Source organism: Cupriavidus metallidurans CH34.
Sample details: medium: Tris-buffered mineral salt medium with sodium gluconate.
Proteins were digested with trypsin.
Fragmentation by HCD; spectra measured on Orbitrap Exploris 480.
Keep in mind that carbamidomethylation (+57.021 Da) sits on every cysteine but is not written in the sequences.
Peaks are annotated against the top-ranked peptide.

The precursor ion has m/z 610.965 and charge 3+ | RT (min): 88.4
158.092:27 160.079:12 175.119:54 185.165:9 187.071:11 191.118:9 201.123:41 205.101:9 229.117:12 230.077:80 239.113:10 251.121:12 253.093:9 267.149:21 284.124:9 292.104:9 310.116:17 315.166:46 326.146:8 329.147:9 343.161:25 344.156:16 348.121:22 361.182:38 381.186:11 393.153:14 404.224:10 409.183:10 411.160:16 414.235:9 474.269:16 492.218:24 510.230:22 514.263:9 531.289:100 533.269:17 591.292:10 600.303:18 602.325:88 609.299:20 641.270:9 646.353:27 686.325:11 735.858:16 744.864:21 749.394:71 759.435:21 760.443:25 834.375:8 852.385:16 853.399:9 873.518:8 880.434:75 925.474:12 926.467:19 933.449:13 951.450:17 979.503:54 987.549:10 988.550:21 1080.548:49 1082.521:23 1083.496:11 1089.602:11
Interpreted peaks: {"y1-NH3": 158.092, "y1": 175.119, "internal GE": 187.071, "internal TV": 201.123, "internal DI": 229.117, "b3": 230.077, "internal HT": 239.113, "internal DH": 253.093, "internal GDH": 310.116, "a4": 315.166, "b4": 343.161, "y3-NH3": 344.156, "y3": 361.182, "internal VGDH": 409.183, "internal GDHT": 411.160, "y4": 474.269, "y5-NH3": 514.263, "y5": 531.289, "y11-H2O 2+": 600.303, "y6": 602.325, "y13-H2O 2+": 686.325, "b15 2+": 735.858, "y14 2+": 744.864, "y7": 749.394, "b9-H2O": 834.375, "b9": 852.385, "y8": 880.434, "b10-H2O": 933.449, "b10": 951.450, "y9": 979.503, "y10": 1080.548}
Ranked matches:
  GGDIVGDHTVMFAGIGER, almost certain, 99%
Explained intensity: 68%
Bonds covered: 11 of 17
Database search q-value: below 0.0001
Protein match: 4-hydroxy-tetrahydrodipicolinate reductase (dapB, Q1LJ29)
Species: Cupriavidus metallidurans
Observed mass: 1829.873 Da
Likely also present: MTDLLLEAASR (2+), giving b3 348.121, y4 404.224, y5 533.269, y6 646.353, y7 759.435, y9 987.549